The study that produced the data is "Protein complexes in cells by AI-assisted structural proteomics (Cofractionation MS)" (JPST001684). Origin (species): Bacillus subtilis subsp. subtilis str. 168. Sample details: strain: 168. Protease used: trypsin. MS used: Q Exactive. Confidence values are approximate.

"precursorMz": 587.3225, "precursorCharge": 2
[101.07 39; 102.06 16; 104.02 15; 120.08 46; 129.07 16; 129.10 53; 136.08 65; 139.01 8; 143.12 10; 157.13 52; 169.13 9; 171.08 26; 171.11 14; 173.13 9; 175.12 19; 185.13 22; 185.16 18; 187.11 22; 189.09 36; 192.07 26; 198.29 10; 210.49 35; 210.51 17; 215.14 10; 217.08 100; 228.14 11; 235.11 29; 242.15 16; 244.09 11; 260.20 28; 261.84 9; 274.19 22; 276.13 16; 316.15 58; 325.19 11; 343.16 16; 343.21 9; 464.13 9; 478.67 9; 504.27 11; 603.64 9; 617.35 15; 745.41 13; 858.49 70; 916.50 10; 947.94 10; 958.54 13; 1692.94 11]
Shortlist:
* TDVLQLEDLK - 0.99
Monoisotopic mass: 1172.6289 Da | Share of listed intensity explained: 40% | Protein match: Uncharacterized protein YdcI (ydcI, O31489) | Protein's organism: Bacillus subtilis | Residues the ladder does not order: T1-D2, E7-D8, L9-K10
Explained peaks: b2 = 217.08, y7 = 858.49, b3 = 316.15, y1-18 = 129.10, imm(Q) = 101.07, a2 = 189.09, y2 = 260.20, imm(E) = 102.06, y5 = 617.35, y6 = 745.41, y4 = 504.27